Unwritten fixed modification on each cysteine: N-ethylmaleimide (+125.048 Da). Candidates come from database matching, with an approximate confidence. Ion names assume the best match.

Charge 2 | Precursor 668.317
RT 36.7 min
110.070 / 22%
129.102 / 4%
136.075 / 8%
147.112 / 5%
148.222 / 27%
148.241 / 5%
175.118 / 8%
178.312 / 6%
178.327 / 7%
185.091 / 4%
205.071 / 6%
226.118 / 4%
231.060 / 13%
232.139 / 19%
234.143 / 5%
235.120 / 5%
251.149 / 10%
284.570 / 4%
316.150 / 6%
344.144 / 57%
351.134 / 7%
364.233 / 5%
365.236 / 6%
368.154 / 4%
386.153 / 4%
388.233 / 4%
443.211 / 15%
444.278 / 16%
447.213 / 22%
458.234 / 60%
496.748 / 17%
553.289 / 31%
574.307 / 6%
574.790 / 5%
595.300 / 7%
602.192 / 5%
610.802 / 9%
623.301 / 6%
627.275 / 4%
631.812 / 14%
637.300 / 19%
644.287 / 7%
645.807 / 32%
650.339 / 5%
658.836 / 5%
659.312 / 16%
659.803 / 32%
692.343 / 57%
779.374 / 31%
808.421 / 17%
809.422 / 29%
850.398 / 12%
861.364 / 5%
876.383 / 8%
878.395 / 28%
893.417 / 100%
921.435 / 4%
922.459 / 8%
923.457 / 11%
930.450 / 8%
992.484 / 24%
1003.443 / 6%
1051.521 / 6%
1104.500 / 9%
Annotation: 175.12 is y1, 232.14 is y2, 458.23 is y4, 692.34 is y6, 779.37 is y7, 893.42 is y8, 447.21 is y8^2, 992.48 is y9, 496.75 is y9^2, 553.29 is y10^2, 610.80 is y11^2, 231.06 is b2, 344.14 is b3, 443.21 is b4, 644.29 is b6, 878.40 is b8, 1104.50 is b10, 861.36 is b8-NH3, 316.15 is a3, 850.40 is a8, 659.31 is parent-H2O^2, 659.80 is parent-NH3^2, 185.09 is internal SP, 235.12 is internal PH, 110.07 is imm H
Call: DDLVNSPHPEGR
Chance of being right: 0.99
Formula: C55H86N18O21
Share of listed intensity explained: 64%
Bonds covered: 9 of 11
Residues the ladder does not order: P7-H8, P9-E10

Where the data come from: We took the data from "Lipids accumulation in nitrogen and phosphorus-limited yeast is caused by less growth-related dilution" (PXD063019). Species listed for the study: Yarrowia lipolytica and Rhodotorula toruloides. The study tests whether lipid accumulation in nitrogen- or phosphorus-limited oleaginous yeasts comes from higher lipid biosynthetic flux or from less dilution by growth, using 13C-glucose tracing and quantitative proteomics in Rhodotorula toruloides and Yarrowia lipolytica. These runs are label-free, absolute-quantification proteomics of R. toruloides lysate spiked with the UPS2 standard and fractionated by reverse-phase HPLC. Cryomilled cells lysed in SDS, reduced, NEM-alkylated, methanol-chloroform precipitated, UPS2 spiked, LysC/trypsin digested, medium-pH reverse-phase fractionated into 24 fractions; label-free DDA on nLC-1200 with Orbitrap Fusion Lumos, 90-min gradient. The sample: strain: IFO0880; material: cells; method: label-free data-dependent acquisition, Orbitrap Fusion Lumos. The proteins underwent trypsin digestion. The spectra were recorded with HCD fragmentation.